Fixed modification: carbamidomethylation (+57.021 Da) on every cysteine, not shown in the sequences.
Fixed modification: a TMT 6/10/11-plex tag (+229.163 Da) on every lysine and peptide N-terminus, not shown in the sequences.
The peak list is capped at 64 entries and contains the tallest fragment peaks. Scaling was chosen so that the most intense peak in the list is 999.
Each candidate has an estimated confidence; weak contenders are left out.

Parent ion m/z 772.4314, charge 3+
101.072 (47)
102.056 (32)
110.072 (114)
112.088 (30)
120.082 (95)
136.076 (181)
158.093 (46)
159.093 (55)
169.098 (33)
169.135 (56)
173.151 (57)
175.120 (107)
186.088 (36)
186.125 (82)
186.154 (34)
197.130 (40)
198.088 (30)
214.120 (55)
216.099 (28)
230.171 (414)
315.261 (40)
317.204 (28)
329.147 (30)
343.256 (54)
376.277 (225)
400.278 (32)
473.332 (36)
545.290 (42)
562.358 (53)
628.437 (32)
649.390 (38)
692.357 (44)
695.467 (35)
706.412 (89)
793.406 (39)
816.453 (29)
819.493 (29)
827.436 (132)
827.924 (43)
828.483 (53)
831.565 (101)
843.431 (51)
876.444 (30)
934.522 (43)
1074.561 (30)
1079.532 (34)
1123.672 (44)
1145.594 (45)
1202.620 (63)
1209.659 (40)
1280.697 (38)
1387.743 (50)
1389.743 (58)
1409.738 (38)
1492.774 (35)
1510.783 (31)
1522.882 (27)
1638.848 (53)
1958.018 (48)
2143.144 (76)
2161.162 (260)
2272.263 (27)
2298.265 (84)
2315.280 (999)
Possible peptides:
  SNNFTTGQIYESVIRK (prob. 99%)
Elemental formula: C97[13C]8H169N25[15N]2O31
Bond coverage: 8 of 15
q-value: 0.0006
From protein: CTP synthase (pyrG, Q0KCE5)
Identified fragments: 101.072 = Q immonium | 102.056 = E immonium | 112.088 = R-17 immonium | 120.082 = F immonium | 136.076 = Y immonium | 230.171 = whole tag | 317.204 = b1 | 376.277 = y1 | 545.290 = b3 | 628.437 = y3-17 | 692.357 = b4 | 793.406 = b5 | 831.565 = y5 | 876.444 = b6-18 | 934.522 = y14-17^2+ | 1079.532 = b8 | 1123.672 = y7 | 1522.882 = y11 | 2315.280 = parent

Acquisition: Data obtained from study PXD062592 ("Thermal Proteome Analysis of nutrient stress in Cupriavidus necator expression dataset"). The sample was taken from Cupriavidus necator H16. Sample details: strain: H16; material: cells. The digest was prepared with trypsin. Spectra were acquired on Q Exactive. Where isotope peaks gave a fragment's charge, it was converted to its singly charged m/z.